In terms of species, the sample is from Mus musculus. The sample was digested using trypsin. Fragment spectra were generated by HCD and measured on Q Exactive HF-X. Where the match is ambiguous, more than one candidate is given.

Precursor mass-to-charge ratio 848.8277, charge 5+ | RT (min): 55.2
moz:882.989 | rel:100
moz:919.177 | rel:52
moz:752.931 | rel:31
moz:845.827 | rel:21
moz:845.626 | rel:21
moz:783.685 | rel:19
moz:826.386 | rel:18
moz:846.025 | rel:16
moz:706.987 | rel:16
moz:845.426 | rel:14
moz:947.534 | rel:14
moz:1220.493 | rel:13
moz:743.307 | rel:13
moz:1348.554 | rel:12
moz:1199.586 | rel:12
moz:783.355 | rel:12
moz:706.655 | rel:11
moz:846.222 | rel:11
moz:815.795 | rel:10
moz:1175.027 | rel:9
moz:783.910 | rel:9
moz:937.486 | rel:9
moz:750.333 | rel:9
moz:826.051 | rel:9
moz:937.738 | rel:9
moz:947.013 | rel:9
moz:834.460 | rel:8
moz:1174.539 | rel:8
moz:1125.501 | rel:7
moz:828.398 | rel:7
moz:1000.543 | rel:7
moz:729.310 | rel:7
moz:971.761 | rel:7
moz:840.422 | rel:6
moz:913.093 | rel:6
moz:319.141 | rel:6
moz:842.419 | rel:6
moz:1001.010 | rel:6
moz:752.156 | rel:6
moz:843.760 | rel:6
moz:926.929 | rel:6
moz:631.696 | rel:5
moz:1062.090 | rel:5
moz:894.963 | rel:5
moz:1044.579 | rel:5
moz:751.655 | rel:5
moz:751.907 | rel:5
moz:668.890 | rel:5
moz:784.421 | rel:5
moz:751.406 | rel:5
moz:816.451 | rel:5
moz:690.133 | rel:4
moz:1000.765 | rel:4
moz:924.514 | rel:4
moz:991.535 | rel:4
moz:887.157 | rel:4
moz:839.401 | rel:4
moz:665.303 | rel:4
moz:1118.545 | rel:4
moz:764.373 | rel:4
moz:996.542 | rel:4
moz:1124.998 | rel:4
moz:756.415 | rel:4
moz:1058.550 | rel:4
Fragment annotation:
668.890	y12++
752.931	y14++
834.460	y15++
882.989	y16++
631.696	y17+++
1062.090	y19++
751.406	y20+++
919.177	y25+++
665.303	b6
1220.493	b10
1348.554	b11
743.307	b12++
706.655	b18+++
1124.998	b19++
750.333	b19+++
1174.539	b20++
783.355	b20+++
826.051	b21+++
845.426	precursor-NH3^5
706.987	b18+++ isotope
783.685	b20+++ isotope
826.386	b21+++ isotope
845.626	precursor-NH3^5 isotope
845.827	precursor-NH3^5 2nd isotope
846.025	precursor-NH3^5 3rd isotope
1125.501	b19++ isotope
Sequences that fit:
1. NQDHGLYYNDQHPGVLHEMVKPYPAPQPARTEVAVLR, strong, 90%
Chemical formula: C189H287N55O55S
Theoretical neutral mass: 4239.1072 Da
Precursor error: -1.2 ppm
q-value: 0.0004